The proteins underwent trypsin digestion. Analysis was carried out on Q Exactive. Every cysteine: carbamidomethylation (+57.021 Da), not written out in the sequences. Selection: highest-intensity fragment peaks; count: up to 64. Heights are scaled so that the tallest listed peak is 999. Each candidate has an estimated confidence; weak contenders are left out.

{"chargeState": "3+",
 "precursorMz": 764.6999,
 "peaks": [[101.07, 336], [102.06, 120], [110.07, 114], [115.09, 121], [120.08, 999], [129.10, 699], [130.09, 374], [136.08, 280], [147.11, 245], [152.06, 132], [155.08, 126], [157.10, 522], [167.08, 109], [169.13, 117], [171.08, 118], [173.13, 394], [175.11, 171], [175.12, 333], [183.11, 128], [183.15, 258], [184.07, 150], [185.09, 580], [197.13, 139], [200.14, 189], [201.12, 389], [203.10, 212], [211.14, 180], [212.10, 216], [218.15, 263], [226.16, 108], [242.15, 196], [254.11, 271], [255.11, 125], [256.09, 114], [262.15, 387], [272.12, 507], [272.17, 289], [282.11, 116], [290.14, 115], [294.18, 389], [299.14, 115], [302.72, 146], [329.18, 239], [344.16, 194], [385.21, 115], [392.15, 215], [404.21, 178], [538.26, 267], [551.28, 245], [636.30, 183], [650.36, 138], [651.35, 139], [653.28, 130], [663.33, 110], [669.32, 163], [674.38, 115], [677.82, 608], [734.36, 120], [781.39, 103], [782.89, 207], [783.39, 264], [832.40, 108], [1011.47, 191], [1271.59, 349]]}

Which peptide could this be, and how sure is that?
TTSLQVPLT[Phospho]PYTEKDFESR - 99%

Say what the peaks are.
[(101.07, "Q immonium"), (102.06, "E immonium"), (120.08, "F immonium"), (136.08, "Y immonium"), (175.11, "a2"), (175.12, "y1"), (185.09, "b2-H2O"), (203.10, "b2"), (262.15, "y2"), (272.12, "b3-H2O"), (290.14, "b3"), (329.18, "int. SLQ"), (385.21, "b4-H2O"), (538.26, "y4"), (636.30, "y10++"), (653.28, "y5"), (677.82, "y11-H3PO4++"), (734.36, "y12-H3PO4++"), (781.39, "y6"), (782.89, "y13-H3PO4++"), (783.39, "y13-H3PO4++ M+1"), (1011.47, "y8"), (1271.59, "y10")]